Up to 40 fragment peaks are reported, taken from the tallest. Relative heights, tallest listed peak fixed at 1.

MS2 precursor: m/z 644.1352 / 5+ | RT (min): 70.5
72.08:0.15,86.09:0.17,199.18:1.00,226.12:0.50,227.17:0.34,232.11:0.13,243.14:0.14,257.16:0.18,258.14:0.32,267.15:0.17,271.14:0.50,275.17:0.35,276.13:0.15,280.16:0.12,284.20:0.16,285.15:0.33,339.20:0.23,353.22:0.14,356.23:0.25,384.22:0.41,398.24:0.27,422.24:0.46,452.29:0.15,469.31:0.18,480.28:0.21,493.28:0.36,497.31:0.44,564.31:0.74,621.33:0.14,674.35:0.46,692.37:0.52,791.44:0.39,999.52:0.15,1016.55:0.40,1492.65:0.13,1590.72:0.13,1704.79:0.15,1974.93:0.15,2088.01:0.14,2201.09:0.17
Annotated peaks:
275.17,y2
422.24,y3
493.28,y4
564.31,y5
692.37,y6
791.44,y7
1016.55,y9
227.17,b2
284.20,b3
398.24,b4
497.31,b5
2201.09,b19
257.16,y2-H2O
258.14,y2-NH3
999.52,y9-NH3
480.28,b5-NH3
199.18,a2
469.31,a5
226.12,int(PQ)
271.14,int(GNV)
276.13,int(FQ)
285.15,int(LGN)
384.22,int(LGNV)
72.08,imm(V)
86.09,imm(L/I)
Likeliest peptide: LLGNVLVC[+57.0215]VLAHH[+57.0215]FGHDFNPQVQAAFQK, 10%; or LLGNVLVC[+57.0215]VLAH[+57.0215]HFGHDFNPQVQAAFQK, 10%; or LLGNVLVC[+57.0215]VLAHHFGH[+57.0215]DFNPQVQAAFQK, 10%; or LLGNVLVC[+57.0215]VLAHHFGHD[+57.0215]FNPQVQAAFQK, 10%

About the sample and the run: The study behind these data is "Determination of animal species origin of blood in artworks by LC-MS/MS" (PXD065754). Proteins were cut into peptides with trypsin. Spectra from timsTOF HT.